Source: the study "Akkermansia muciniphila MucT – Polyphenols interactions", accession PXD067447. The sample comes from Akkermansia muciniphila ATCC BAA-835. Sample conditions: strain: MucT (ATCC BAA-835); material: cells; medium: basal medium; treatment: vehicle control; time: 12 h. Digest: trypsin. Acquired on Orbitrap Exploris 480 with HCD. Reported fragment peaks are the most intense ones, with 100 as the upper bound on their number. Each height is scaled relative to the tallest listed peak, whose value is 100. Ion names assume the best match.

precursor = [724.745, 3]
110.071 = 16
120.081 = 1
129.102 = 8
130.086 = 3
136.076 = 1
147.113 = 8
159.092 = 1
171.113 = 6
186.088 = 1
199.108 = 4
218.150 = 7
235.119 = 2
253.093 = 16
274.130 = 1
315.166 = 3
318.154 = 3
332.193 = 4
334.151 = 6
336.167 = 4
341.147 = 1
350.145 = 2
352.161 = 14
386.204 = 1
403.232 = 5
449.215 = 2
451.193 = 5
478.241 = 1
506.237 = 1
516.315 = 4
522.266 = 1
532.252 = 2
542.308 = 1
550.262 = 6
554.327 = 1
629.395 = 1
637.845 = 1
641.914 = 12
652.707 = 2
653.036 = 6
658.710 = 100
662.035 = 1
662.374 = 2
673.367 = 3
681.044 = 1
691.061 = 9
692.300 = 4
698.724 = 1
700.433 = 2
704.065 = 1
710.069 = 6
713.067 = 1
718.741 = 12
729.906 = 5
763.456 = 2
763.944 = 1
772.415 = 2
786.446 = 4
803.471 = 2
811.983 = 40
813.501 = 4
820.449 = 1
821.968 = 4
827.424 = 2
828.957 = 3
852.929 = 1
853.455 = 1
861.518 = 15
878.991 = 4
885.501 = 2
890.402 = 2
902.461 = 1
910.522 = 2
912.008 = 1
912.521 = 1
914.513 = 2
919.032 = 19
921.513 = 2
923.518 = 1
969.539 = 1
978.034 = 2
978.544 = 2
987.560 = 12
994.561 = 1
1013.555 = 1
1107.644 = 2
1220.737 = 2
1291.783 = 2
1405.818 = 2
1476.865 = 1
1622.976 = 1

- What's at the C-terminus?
  Lysine (K).

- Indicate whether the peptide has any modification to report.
  Modifications to report: none.

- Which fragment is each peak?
  y(1) at 147.113; y(2) at 218.150; y(3) at 332.193; y(4) at 403.232; y(5) at 516.315; y(6) at 629.395; y(7) at 700.433; y(12)++ at 641.914; y(14)++ at 763.456; y(15)++ at 811.983; y(16)++ at 861.518; y(17)++ at 919.032; y(18)++ at 987.560; y(18)+++ at 658.710; y(19)+++ at 691.061; b(2) at 199.108; b(3) at 336.167; b(4) at 451.193; b(5) at 550.262; b(8) at 890.402; b(14)++ at 772.415; b(15)++ at 828.957; b(16)++ at 885.501; b(18)++ at 978.034; b(19)++ at 1013.555; y(1)-H2O at 129.102; y(1)-NH3 at 130.086; y(3)-NH3 at 315.166; y(4)-NH3 at 386.204; y(15)-NH3++ at 803.471; y(17)-NH3++ at 910.522; b(3)-H2O at 318.154; b(5)-H2O at 532.252; b(15)-NH3++ at 820.449; b(17)-H2O++ at 912.008; a(2) at 171.113; a(5) at 522.266; prec-H2O+++ at 718.741; int. AN at 186.088; int. PH at 235.119; int. HD at 253.093; int. PQD at 341.147; int. PHD at 350.145; int. HDV at 352.161; int. PHDV at 449.215; immonium H at 110.071; b(18)++ isotope at 978.544

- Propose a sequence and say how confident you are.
  1) TPHDVPQDILSRLAILANAK - firm